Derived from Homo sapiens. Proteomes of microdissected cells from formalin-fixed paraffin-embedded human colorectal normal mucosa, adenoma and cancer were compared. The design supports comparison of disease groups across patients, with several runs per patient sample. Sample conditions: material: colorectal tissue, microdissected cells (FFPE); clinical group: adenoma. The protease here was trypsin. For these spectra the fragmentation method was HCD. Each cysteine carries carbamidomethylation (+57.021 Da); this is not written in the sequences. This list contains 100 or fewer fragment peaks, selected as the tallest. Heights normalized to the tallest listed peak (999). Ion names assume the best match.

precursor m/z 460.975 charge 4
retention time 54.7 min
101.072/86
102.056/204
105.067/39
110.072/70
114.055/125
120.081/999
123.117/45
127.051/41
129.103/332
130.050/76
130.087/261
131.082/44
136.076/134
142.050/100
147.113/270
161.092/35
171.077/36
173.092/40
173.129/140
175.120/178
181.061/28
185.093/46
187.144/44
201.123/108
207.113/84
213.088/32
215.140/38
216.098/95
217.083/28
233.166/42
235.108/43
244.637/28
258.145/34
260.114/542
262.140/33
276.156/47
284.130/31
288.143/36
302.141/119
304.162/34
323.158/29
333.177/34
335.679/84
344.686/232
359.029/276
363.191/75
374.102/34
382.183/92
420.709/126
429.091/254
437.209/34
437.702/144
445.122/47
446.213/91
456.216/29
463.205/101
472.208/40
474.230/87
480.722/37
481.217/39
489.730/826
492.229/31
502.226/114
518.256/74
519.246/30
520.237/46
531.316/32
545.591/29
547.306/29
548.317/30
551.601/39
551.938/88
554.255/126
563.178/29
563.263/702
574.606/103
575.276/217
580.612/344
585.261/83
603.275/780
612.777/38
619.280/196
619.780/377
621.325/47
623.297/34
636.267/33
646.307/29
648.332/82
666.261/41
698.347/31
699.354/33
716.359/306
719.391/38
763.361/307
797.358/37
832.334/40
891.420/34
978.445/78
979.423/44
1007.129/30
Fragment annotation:
147.113 y1
276.156 y2
363.191 y3
492.229 y4
648.332 y5
763.361 y6
382.183 y6^2
891.420 y7
446.213 y7^2
978.445 y8
489.730 y8^2
563.263 y9^2
551.601 y13^3
580.612 y14^3
474.230 b4
603.275 b5
302.141 b5^2
716.359 b6
129.103 y1-H2O
130.087 y1-NH3
258.145 y2-H2O
173.092 y3-H2O^2
437.209 y7-H2O^2
437.702 y7-NH3^2
480.722 y8-H2O^2
481.217 y8-NH3^2
554.255 y9-H2O^2
171.077 b2-H2O
456.216 b4-H2O
585.261 b5-H2O
698.347 b6-H2O
161.092 a2
575.276 a5
207.113 int(FS-CO)
216.098 int(SQ)
217.083 int(ES)
235.108 int(FS)
502.226 int(SREE)
519.246 int(EEIF)
101.072 Imm-Q
102.056 Imm-E
120.081 Imm-F
Peptide matches:
1. TSREEIFSQN[Deamidated]RESEK	secure
Mods: deamidation on N10
Molecular formula: C75H121N23O31
Theoretical neutral mass: 1839.8599 Da
Cleavages seen: 13 of 14